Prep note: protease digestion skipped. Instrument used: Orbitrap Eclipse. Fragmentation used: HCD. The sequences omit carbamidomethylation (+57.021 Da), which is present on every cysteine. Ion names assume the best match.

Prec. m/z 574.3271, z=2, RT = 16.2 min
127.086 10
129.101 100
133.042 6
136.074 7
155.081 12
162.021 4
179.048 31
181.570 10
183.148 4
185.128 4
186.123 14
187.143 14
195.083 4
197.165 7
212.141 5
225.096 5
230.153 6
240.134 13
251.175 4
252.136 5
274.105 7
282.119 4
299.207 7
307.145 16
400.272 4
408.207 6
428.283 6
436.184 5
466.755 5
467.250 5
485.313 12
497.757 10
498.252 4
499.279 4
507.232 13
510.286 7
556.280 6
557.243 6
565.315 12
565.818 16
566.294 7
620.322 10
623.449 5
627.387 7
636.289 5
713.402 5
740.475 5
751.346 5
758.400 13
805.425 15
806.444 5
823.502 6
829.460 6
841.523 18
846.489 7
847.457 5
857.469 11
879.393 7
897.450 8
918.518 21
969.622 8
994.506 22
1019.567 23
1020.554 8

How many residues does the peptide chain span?
Residue count: 10.

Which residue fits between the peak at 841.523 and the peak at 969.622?
The two peaks differ by 128.099; this matches lysine (K), residue mass 128.095.

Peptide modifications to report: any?
Negative.

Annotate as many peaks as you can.
* 179.048 = y1
* 212.141 = b2-H2O
* 230.153 = b2
* 307.145 = y2
* 436.184 = y3
* 485.313 = b9 2+
* 507.232 = y4
* 510.286 = y9 2+
* 565.818 = precursor-NH3 2+
* 620.322 = y5
* 805.425 = y7
* 823.502 = b8-H2O
* 841.523 = b8
* 918.518 = y8
* 969.622 = b9
* 1019.567 = y9

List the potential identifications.
  KTLGKIAEKC (99%)